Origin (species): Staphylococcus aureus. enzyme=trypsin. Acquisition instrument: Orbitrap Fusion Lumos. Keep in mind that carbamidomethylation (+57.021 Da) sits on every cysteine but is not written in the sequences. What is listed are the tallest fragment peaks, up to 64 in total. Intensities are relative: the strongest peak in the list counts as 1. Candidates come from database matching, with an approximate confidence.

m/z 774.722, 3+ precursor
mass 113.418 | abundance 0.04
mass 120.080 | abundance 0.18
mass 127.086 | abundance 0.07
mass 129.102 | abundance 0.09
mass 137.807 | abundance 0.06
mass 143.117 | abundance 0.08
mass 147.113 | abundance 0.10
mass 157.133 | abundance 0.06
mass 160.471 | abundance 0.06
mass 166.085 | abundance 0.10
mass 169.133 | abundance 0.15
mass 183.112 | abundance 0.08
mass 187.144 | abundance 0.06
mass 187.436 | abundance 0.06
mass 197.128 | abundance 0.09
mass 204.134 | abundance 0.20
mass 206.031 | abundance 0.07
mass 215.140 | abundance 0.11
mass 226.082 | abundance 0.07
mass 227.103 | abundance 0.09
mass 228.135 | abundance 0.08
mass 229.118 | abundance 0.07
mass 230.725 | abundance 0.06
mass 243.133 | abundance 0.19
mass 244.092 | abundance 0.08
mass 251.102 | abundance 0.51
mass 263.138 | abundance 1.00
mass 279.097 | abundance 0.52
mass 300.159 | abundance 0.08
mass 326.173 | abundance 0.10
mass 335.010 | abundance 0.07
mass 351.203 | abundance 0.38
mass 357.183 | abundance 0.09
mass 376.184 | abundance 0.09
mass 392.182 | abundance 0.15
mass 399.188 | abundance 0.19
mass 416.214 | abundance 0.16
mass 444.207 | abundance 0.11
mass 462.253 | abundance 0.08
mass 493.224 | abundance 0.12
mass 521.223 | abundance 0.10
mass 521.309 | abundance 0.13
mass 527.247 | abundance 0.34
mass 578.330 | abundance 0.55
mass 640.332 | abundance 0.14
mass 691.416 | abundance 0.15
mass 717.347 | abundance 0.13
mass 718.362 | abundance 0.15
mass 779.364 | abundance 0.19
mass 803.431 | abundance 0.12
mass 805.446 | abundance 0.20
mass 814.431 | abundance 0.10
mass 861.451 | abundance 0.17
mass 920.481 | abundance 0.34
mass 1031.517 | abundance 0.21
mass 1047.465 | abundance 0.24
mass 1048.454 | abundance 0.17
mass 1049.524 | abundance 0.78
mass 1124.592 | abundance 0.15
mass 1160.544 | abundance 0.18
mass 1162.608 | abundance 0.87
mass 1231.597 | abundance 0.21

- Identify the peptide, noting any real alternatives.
  1. N[Deamidated]YIEPVSDQIIEDNLGGIFGK (high, 98%)

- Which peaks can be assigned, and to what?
  immonium F (120.080), y1-H2O (129.102), y1 (147.113), int(PV-CO) (169.133), int(PV) (197.128), y2 (204.134), int(IE-CO) (215.140), int(EP) (227.103), int(NL) (228.135), int(IE) (243.133), int(DQ) (244.092), a2 (251.102), b2 (279.097), int(EPV) (326.173), y3 (351.203), b3 (392.182), int(PVSD) (399.188), int(SDQI) (444.207), b4 (521.223), y5 (521.309), int(PVSDQ) (527.247), y6 (578.330), int(PVSDQI) (640.332), y7 (691.416), b6 (717.347), y9 (920.481), y10-H2O (1031.517), b9 (1047.465), y10 (1049.524), b10 (1160.544), y11 (1162.608)

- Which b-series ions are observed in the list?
  b2, b3, b4, b6, b9 and b10.

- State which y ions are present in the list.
  y1, y2, y3, y5, y6, y7, y9, y10 and y11.

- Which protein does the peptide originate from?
  M20/M25/M40 family metallo-hydrolase (GAY51_09285, A0A6A9GVH4), residues 30 to 50 (not unique: other genes encoding it, 9).